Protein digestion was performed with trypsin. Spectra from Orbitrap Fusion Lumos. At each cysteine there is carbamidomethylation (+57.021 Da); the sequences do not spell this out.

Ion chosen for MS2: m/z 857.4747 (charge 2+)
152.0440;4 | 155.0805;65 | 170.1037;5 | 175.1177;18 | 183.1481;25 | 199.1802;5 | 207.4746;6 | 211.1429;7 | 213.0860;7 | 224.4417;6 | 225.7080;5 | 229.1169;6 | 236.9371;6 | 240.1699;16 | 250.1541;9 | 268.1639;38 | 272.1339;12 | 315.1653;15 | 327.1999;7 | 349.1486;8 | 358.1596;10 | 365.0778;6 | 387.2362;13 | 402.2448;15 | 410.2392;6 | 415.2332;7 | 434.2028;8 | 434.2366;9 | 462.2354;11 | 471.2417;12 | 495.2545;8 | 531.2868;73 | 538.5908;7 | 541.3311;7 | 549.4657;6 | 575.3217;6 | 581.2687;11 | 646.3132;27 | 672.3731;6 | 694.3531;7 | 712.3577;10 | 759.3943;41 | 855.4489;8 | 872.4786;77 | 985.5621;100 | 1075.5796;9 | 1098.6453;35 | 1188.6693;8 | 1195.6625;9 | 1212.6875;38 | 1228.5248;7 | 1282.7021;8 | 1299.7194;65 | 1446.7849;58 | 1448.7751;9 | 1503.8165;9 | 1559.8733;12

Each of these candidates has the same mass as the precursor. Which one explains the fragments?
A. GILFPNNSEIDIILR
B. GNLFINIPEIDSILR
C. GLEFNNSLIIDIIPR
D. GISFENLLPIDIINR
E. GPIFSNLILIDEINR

Selected: E, GPIFSNLILIDEINR.

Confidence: 99%
Annotated peaks: 175.1177 y1, 402.2448 y3, 531.2868 y4, 646.3132 y5, 759.3943 y6, 872.4786 y7, 985.5621 y8, 1098.6453 y9, 1212.6875 y10, 1299.7194 y11, 1446.7849 y12, 1559.8733 y13, 155.0805 b2, 268.1639 b3, 415.2332 b4, 272.1339 y2-NH3, 855.4489 y7-NH3, 1195.6625 y10-NH3, 1282.7021 y11-NH3, 250.1541 b3-H2O, 712.3577 b7-NH3, 240.1699 a3, 387.2362 a4, 183.1481 internal-PI-CO, 211.1429 internal-PI, 229.1169 internal-ID, 315.1653 internal-SNL, 349.1486 internal-FSN, 358.1596 internal-IDE, 462.2354 internal-IFSN, 471.2417 internal-LIDE